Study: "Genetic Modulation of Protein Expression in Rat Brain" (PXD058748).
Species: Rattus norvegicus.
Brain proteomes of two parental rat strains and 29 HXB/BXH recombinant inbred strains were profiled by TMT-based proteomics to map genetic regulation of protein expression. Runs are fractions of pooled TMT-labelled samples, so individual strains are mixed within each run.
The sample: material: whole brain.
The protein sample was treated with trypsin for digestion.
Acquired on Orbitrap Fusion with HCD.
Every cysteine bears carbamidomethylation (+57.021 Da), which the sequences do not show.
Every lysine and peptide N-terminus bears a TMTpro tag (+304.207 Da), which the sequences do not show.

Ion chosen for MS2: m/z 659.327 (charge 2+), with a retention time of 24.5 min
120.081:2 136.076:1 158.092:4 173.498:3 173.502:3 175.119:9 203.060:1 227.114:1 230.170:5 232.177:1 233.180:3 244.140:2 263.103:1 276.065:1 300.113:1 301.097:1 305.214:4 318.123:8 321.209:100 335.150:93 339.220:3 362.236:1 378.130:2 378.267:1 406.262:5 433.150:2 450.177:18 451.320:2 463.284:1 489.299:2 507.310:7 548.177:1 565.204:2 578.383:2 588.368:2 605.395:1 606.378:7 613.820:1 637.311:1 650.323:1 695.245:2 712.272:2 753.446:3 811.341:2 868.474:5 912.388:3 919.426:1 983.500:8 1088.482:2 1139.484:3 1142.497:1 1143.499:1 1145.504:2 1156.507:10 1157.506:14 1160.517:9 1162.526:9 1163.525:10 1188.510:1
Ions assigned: 175.119 y1 +R; 335.150 y2 +C; 450.177 y3 +D; 565.204 y4 +D; 712.272 y5 +F; 811.341 y6 +V; 912.388 y7 +T; 406.262 b1 +T; 507.310 b2 +T; 606.378 b3 +V; 753.446 b4 +F; 868.474 b5 +D; 983.500 b6 +D; 158.092 y1-NH3; 318.123 y2-NH3; 433.150 y3-NH3; 548.177 y4-NH3; 695.245 y5-NH3; 489.299 b2-H2O; 588.368 b3-H2O; 378.267 a1; 578.383 a3; 650.323 p-H2O++; 263.103 int. FD; 276.065 int. DC; 378.130 int. FDD; 120.081 imm. F; 305.214 cleaved tag
Proposed peptides:
#1 TTVFDDCR (firm, 99%)
Modified residues: only the fixed ones
Intensity explained: 50%
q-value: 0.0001
Taxon: Rattus norvegicus
Order not fixed by the main ion series: none